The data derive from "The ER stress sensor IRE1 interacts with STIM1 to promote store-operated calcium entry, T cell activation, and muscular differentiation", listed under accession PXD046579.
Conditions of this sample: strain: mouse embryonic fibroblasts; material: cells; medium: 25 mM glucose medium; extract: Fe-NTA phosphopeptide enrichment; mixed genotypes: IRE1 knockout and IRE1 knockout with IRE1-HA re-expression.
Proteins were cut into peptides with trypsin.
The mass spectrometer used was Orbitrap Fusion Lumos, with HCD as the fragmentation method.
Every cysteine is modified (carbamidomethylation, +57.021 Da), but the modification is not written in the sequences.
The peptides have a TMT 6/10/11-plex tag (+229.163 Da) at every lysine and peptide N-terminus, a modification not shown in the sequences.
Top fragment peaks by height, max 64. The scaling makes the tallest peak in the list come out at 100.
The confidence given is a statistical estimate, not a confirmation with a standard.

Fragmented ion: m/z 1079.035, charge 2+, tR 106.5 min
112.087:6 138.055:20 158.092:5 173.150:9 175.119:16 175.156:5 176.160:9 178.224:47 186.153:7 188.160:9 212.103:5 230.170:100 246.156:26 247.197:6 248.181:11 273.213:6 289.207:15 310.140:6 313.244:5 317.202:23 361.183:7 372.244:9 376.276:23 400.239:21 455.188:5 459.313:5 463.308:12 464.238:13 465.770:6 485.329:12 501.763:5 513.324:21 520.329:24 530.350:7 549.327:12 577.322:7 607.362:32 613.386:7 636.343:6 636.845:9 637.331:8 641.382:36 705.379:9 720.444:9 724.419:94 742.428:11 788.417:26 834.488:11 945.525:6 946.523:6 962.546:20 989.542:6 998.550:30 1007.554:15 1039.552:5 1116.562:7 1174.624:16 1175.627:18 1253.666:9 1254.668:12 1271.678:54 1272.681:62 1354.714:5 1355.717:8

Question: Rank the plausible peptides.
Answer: {"SM[Oxidation]LQT[Phospho]PPDQNLSGSK": 0.99}

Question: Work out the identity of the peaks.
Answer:
cleaved tag: 230.170
a1: 289.207
int PPD: 310.140
b1: 317.202
y1: 376.276
b2-64: 400.239
int PDQN: 455.188
y2: 463.308
b2: 464.238
b3-64: 513.324
y3: 520.329
a3: 549.327
b3: 577.322
y4: 607.362
y10^2+: 636.343
y10^2+ 13C: 636.845
b4-64: 641.382
b4: 705.379
y5: 720.444
b5-98: 788.417
y6: 834.488
y7-17: 945.525
y7-17 13C: 946.523
y7: 962.546
y9: 1174.624
y9 13C: 1175.627
y10-18: 1253.666
y10-18 13C: 1254.668
y10: 1271.678
y10 13C: 1272.681
y11-98: 1354.714
y11-98 13C: 1355.717

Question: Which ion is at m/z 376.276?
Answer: At m/z 376.276 the ion is y1, which denotes the last residue (K), charge 1+.

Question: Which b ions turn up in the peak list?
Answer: b1, b2, b3 and b4.

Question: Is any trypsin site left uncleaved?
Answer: There are none.